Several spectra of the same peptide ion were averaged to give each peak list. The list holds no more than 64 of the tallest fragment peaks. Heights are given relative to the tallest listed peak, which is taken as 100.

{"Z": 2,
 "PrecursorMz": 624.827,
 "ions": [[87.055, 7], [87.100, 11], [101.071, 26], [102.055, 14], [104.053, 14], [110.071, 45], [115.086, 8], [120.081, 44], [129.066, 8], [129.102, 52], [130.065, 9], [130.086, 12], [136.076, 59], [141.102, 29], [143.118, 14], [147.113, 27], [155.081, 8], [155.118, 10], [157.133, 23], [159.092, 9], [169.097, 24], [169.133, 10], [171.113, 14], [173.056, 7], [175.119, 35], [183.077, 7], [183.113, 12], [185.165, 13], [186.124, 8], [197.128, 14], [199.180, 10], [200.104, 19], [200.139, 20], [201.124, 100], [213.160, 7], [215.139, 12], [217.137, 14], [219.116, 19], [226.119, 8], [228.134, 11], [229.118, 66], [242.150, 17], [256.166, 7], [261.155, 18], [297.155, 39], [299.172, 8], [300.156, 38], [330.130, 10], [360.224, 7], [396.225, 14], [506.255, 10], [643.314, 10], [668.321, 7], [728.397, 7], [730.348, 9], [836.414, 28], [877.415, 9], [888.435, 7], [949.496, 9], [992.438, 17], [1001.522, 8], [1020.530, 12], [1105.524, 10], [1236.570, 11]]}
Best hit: DIALGE[+14.0157]EFVNK
Confidence in the match: 0.50
Close rivals: DIALGEE[+14.0157]FVNK (confidence 0.50)
Same sequence; the site is what is uncertain.
Protein: Malate dehydrogenase (mdh, P61889)
Fragment annotation under the best match:
201.124  a2
229.118  b2
129.102  y1-18
120.081  immonium F
300.156  b3
836.414  y7
147.113  y1
261.155  y2
242.150  ALG internal
102.055  immonium E
130.086  y1-17
1020.530  y9
330.130  GE[+14.0157]E internal
949.496  y8
360.224  y3
87.055  immonium N

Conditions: The sample is from Escherichia coli. Fragmentation technique: HCD.